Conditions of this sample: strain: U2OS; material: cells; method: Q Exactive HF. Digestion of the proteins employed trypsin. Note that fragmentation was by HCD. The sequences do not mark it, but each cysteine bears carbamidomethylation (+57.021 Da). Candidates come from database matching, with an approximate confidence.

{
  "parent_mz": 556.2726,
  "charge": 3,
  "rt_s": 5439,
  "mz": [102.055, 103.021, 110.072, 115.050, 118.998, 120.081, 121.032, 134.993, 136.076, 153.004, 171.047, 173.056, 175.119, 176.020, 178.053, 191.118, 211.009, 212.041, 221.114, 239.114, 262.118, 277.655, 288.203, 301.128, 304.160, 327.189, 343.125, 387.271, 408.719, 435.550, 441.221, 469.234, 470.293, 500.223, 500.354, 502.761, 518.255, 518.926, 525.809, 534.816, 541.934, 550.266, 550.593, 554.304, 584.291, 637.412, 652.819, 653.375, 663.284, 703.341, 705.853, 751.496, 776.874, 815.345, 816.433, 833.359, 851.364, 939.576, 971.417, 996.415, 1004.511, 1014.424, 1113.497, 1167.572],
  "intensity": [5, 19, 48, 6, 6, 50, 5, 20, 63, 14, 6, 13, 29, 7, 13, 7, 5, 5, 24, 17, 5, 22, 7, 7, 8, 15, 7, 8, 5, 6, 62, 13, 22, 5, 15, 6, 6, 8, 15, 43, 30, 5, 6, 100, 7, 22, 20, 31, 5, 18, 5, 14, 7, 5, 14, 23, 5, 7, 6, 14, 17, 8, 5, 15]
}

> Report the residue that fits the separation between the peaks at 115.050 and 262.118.
A residue mass of 147.068, that of phenylalanine (F), matches the observed gap of 147.068.

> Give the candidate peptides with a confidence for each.
(carb)-AFTHYSTYVLHER
Estimated confidence: confident, 99%

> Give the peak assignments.
102.055 = imm(E), 110.072 = imm(H), 115.050 = b1, 120.081 = imm(F), 136.076 = imm(Y), 175.119 = y1, 221.114 = y3++, 239.114 = int(TH), 262.118 = b2, 277.655 = y4++, 301.128 = int(HY), 304.160 = y2, 327.189 = y5++, 408.719 = y6++, 435.550 = y10+++, 441.221 = y3, 469.234 = y11+++, 500.223 = b4, 502.761 = y8++, 518.255 = y12+++, 550.266 = precursor-H2O+++, 550.593 = precursor-NH3+++, 554.304 = y4, 584.291 = y9++, 652.819 = y10++, 653.375 = y5, 663.284 = b5, 703.341 = y11++, 776.874 = y12++, 816.433 = y6, 833.359 = b7-H2O, 851.364 = b7, 996.415 = b8-H2O, 1004.511 = y8, 1014.424 = b8, 1113.497 = b9, 1167.572 = y9